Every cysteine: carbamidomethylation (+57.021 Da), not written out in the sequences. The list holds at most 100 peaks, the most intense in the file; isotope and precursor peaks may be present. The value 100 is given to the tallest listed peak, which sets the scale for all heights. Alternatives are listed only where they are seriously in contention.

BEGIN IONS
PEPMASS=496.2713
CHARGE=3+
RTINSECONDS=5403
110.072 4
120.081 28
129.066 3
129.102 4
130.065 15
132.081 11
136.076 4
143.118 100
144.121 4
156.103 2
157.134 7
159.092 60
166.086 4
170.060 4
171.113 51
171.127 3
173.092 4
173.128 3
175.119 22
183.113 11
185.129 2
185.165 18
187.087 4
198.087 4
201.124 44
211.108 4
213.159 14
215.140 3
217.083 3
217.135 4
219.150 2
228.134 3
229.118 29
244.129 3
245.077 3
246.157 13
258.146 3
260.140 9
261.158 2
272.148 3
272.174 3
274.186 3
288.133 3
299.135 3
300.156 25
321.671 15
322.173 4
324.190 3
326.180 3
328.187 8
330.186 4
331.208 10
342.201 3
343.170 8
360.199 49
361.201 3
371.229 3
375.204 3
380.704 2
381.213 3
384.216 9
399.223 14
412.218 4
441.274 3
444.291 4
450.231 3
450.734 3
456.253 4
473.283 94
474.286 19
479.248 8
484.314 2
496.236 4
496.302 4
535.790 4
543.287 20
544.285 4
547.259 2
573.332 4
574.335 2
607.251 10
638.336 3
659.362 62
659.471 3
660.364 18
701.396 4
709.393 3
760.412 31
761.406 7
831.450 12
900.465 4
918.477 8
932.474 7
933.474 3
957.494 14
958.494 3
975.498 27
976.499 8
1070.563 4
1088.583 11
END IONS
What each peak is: 175.119 y(1) +R, 246.157 y(2) +A, 360.199 y(3) +N, 473.283 y(4) +L, 659.362 y(5) +W, 330.186 y(5) 2+, 760.412 y(6) +T, 380.704 y(6) 2+, 831.450 y(7) +A, 918.477 y(8) +S, 975.498 y(9) +G, 1088.583 y(10) +L, 171.113 b(2) +GL, 300.156 b(3) +E, 399.223 b(4) +V, 343.170 y(3)-NH3, 456.253 y(4)-NH3, 321.671 y(5)-NH3 2+, 900.465 y(8)-H2O, 450.734 y(8)-H2O 2+, 957.494 y(9)-H2O, 479.248 y(9)-H2O 2+, 1070.563 y(10)-H2O, 535.790 y(10)-H2O 2+, 381.213 b(4)-H2O, 709.393 b(8)-H2O, 143.118 a(2), 371.229 a(4), 173.092 int AT, 185.165 int VL-CO, 201.124 int EV-CO, 211.108 int EV-H2O, 213.159 int VL, 228.134 int LN, 229.118 int EV, 258.146 int LGS, 260.140 int TW-CO, 288.133 int TW, 324.190 int LEV-H2O, 342.201 int LEV, 159.092 imm W, 144.121 a(2) isotope, 322.173 y(5)-NH3 2+ isotope, 361.201 y(3) isotope, 474.286 y(4) isotope, 660.364 y(5) isotope, 958.494 y(9)-H2O isotope, 976.499 y(9) isotope
Candidate sequences:
* GLEVLGSATWLNAR (99%)
Elemental formula: C66H107N19O20
Calculated mass: 1485.7940 Da
Matched intensity: 76%
Protein match: TonB-dependent receptor (F7D13_11040, A0ABX6EM50)
Protein positions: 694-707
Measured neutral mass: 1485.792 Da
Stretches of unproven order: G1-L2

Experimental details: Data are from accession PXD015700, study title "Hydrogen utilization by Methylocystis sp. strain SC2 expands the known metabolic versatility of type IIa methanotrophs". Taxon: Methylocystis hydrogenophila. Sample details: strain: SC2; material: cells. The enzyme used for digestion was trypsin. Analysis was carried out on Q Exactive.